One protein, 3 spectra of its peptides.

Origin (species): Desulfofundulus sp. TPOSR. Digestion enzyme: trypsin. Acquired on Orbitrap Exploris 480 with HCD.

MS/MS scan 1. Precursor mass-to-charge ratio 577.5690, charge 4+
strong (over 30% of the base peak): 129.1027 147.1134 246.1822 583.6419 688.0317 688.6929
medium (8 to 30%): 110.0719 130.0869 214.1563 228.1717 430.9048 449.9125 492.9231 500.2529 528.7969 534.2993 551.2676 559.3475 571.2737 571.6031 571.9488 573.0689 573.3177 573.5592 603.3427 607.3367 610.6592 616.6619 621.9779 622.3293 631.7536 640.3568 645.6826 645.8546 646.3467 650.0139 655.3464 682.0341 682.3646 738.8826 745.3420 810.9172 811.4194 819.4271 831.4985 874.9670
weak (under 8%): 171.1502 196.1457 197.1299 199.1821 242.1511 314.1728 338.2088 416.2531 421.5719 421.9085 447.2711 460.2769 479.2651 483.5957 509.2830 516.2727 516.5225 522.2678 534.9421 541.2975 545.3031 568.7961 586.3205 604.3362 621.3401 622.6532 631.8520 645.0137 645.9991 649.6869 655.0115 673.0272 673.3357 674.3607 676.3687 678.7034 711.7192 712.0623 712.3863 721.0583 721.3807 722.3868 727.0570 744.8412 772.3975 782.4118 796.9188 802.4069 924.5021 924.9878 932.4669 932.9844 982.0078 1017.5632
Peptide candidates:
1. EVRDTSLRVPHGESGKVVDVK: 99%
Matched peaks:
ion	m/z
b19+++	688.0317
y2+	246.1822
y1-H2O+	129.1027
y1+	147.1134
b16+++	583.6419
b11++	645.8546
b17+++	616.6619
y1-NH3+	130.0869
b16++	874.9670
parent-NH3++++	573.3177
b13++	738.8826
b15++ 13C	811.4194
b15++	810.9172
parent-H2O++++	573.0689
b13+++	492.9231
b12+++	449.9125
b11+++	430.9048
y5+	559.3475
b4+	500.2529
y17+++	603.3427
y8+	831.4985
y2-H2O+	228.1717
b9++	528.7969
imm(H)	110.0719
internal-VP	197.1299
b12++	674.3607
b20+++	721.0583
y10++	509.2830
y8++	416.2531
b14++	782.4118
b8++	479.2651
y4+	460.2769
b18+++	649.6869
internal-VVD	314.1728
b17++	924.5021
y10+	1017.5632
b15-NH3++	802.4069

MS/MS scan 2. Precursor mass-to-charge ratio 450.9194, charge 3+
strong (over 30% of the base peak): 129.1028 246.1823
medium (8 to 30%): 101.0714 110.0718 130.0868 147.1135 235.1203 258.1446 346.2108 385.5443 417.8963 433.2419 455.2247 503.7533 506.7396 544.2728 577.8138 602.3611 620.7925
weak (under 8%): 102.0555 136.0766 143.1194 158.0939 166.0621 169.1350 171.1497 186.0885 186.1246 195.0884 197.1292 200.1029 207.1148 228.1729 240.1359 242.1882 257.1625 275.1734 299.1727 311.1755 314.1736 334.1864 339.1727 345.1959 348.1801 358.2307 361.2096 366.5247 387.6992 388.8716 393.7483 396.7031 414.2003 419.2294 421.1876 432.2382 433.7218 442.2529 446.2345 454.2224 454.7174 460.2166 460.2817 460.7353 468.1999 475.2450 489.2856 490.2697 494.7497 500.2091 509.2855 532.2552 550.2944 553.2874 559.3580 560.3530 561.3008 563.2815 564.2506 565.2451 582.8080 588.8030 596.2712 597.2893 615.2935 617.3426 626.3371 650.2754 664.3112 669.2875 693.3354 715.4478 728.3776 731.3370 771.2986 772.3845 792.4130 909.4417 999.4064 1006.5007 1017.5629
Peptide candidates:
1. VPHGESGKVVDVK: 99%
Matched peaks:
ion	m/z
y1-H2O+	129.1028
y2+	246.1823
y1+	147.1135
y11++	577.8138
y12+++	417.8963
imm(H)	110.0718
y1-NH3+	130.0868
y11+++	385.5443
y10++	509.2855
y12++	626.3371
b2+	197.1292
y4+	460.2817
y10+	1017.5629
b3+	334.1864
a2+	169.1350
b8++	396.7031
y2-H2O+	228.1729
b11++	553.2874
b9++	446.2345
y3+	361.2096
internal-VVD	314.1736
y12-H2O++	617.3426
b7+	664.3112
b8+	792.4130
b8-H2O++	387.6992
internal-PHGE	421.1876
imm(E)	102.0555

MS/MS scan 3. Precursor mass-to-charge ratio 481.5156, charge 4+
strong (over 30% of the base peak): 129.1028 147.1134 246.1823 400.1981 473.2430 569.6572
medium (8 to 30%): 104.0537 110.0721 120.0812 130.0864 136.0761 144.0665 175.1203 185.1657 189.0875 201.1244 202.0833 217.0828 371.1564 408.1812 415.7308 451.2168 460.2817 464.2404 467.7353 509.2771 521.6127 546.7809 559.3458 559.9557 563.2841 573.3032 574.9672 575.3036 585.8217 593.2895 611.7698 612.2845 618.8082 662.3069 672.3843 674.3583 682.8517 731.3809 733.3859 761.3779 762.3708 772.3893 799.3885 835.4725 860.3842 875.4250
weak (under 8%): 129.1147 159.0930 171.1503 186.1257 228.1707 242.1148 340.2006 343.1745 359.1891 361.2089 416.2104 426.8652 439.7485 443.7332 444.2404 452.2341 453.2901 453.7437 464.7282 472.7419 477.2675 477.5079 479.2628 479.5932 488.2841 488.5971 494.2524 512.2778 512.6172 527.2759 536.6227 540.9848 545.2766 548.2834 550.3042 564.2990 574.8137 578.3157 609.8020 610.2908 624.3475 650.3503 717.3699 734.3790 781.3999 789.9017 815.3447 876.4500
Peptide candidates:
1. DTSLRVPHGESGKVVDVK: 99%
Matched peaks:
ion	m/z
y1-H2O+	129.1028
y2+	246.1823
y1+	147.1134
y16+++	569.6572
b9-H2O++	473.2430
a2+	189.0875
y1-NH3+	130.0864
b16+++	559.9557
y4+	460.2817
b13++	682.8517
imm(H)	110.0721
b12++	618.8082
b10++	546.7809
y5+	559.3458
b2+	217.0828
b5+	573.3032
b15+++	521.6127
y10++	509.2771
b14+++	488.5971
y2-H2O+	228.1707
b8++	453.7437
y3+	361.2089
b12-H2O++	609.8020
imm(R)	129.1147
b12-NH3++	610.2908

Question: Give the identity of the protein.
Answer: DNA-directed RNA polymerase subunit beta (rpoB, A0A1M6LZP6, Desulfofundulus thermosubterraneus).

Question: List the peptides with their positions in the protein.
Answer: EVRDTSLRVPHGESGKVVDVK (799-819), DTSLRVPHGESGKVVDVK (802-819), VPHGESGKVVDVK (807-819).

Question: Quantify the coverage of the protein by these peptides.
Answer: 2% of the sequence (21 out of 1151 residues).